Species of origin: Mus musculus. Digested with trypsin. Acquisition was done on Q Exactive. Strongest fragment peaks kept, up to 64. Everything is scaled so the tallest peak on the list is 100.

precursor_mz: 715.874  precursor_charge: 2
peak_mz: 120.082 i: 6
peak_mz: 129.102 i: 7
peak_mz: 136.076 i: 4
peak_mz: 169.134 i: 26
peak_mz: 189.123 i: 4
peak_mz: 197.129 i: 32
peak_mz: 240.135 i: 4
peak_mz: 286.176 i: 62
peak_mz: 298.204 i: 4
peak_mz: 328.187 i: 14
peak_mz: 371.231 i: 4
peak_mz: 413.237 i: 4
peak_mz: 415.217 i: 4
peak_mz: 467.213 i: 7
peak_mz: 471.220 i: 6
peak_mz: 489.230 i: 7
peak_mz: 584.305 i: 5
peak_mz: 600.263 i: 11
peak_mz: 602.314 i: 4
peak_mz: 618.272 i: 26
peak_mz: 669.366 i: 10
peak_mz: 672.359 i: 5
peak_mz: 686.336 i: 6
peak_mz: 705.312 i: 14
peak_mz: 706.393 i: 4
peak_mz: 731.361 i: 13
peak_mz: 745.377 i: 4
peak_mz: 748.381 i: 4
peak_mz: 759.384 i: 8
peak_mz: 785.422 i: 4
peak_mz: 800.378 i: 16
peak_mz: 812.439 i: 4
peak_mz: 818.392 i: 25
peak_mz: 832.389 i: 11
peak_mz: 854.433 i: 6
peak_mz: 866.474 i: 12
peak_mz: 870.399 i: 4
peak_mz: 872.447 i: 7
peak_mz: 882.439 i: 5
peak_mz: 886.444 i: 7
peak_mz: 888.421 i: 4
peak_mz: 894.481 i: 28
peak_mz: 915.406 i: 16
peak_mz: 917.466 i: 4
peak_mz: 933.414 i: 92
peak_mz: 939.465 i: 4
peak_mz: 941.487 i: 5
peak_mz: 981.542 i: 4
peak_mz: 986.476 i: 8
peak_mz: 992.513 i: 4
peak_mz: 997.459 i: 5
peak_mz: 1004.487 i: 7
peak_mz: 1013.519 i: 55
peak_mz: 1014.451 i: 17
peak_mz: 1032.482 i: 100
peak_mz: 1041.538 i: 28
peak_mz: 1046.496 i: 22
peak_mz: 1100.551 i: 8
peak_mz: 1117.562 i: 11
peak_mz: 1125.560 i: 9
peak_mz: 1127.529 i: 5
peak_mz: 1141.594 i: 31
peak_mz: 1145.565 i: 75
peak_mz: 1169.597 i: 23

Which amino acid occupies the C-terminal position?
Alanine, A.

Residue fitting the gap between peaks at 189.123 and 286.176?
The two peaks differ by 97.053; this matches proline (P), residue mass 97.053.

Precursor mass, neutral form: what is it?
Applying (m/z − 1.00728) × 2 yields 1429.733 Da.

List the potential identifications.
SGESKESLDVIPVA - firm, 99%

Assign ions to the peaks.
169.134 int. PV-28, 189.123 y2, 197.129 int. PV, 286.176 y3, 328.187 int. LDV, 415.217 int. SLDV, 467.213 b9^2, 471.220 b5-18, 489.230 b5, 600.263 b6-18, 618.272 b6, 672.359 y13^2, 705.312 b7, 800.378 b8-18, 818.392 b8, 915.406 b9-18, 933.414 b9, 1004.487 a10, 1032.482 b10, 1145.565 b11

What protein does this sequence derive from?
Osteopontin (Spp1, P10923), residues 180 to 193.